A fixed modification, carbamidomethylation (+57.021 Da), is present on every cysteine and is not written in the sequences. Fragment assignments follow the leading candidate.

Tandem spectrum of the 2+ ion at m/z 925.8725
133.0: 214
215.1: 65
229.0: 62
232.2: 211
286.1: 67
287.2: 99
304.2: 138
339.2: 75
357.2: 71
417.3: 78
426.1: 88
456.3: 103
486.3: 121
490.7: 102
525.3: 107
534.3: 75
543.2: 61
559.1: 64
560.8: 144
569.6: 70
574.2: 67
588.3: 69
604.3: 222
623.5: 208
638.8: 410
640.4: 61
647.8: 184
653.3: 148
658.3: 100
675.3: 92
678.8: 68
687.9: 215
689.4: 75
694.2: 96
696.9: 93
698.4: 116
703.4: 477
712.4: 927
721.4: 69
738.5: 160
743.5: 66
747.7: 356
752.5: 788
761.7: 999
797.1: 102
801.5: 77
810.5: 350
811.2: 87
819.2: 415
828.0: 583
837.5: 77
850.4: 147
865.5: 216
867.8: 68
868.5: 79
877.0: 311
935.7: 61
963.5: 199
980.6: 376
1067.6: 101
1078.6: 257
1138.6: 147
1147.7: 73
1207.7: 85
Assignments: y(1) 133.0, y(2) 232.2, b(2) 304.2, b(3) 417.3, b(5) 721.4, b(6) 850.4, b(7) 963.5, b(8) 1078.6, b(13)++ 810.5, y(2)-NH3 215.1, y(6)-H3PO4 588.3, y(7)-H3PO4 675.3, b(2)-H2O 286.1, b(2)-NH3 287.2, b(4)-H3PO4 486.3, b(5)-H3PO4 623.5, b(5)-H2O 703.4, b(6)-H3PO4 752.5, b(7)-H3PO4 865.5, b(8)-H3PO4 980.6, b(8)-H3PO4++ 490.7, b(9)-H3PO4 1067.6, b(9)-H2O 1147.7, b(9)-H3PO4++ 534.3, b(10)-H3PO4 1138.6, b(11)-H3PO4++ 653.3, b(12)-H3PO4++ 696.9, b(13)-H3PO4++ 761.7, precursor-H3PO4++ 877.0
Putative IDs:
#1 FRIS[Phospho]HELDSAS[Phospho]SEVN 0.90
#2 FRIS[Phospho]HELDSASS[Phospho]EVN 0.05
Same sequence; the site is what is uncertain.
PTMs: phosphorylation on S4 and phosphorylation on S11
Chemical formula: C71H113N21O33P2
Calculated mass: 1849.7285 Da
Error: +1.1 ppm
Intensity explained: 53%
Bond coverage: 8 of 14
From protein: Osteopontin (SPP1, P10451)
Residues: 300-314
Order not shown by the fragments: F1-R2, S4-H5, S9-E13

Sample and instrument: Biological source: Homo sapiens. Sample details: material: formalin-fixed paraffin-embedded brain tissue; clinical group: glioblastoma multiforme. The spectra were recorded on Orbitrap Fusion Lumos. The fragment scans are low resolution (about ±0.5 m/z).